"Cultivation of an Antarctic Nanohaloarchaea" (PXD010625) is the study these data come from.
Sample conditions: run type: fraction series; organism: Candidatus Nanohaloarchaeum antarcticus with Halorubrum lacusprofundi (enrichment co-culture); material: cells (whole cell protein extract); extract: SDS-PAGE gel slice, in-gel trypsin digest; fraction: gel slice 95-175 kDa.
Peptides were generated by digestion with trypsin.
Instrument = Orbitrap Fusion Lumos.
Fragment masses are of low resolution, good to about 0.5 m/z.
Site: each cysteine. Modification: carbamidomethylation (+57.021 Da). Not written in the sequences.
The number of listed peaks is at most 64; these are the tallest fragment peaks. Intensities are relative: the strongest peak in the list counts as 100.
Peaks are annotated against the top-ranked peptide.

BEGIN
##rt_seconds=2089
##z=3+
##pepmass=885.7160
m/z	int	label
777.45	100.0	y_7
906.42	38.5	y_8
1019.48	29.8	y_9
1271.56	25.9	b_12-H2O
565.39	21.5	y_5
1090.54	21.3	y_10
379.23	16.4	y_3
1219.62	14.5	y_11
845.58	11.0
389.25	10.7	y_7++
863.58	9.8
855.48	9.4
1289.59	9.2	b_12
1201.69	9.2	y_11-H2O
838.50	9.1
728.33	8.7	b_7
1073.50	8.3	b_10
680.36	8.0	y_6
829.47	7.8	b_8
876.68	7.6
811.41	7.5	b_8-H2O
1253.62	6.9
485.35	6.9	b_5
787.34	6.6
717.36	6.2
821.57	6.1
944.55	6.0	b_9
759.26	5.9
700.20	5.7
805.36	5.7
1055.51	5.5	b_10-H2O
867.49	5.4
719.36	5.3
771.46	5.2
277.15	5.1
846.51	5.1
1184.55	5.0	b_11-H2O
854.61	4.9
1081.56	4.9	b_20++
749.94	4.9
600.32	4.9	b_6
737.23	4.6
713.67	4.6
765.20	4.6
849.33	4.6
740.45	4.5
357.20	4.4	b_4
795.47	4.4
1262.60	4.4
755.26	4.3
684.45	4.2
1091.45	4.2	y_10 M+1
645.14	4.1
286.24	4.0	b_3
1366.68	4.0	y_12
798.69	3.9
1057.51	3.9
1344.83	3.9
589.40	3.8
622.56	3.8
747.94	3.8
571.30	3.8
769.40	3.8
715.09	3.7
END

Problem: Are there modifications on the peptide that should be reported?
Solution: Modifications to report: none.

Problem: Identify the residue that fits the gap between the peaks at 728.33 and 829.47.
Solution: The spacing of 101.14 matches threonine (T), whose residue mass is 101.05.

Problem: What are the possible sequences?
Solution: VDAAQDQTDEESFEALEPDADGFR (secure)

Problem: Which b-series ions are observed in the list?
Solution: b3, b4, b5, b6, b7, b8, b9, b10, b12 and b20.

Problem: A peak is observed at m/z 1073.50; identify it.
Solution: The peak at m/z 1073.50 comes from b_10, that is, the first 10 residues (VDAAQDQTDE), charge 1+.

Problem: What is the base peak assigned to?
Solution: The annotation at m/z 777.45 is y_7, which stands for the last 7 residues (PDADGFR), charge 1+.

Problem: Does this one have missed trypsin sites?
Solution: Missed cleavages: none.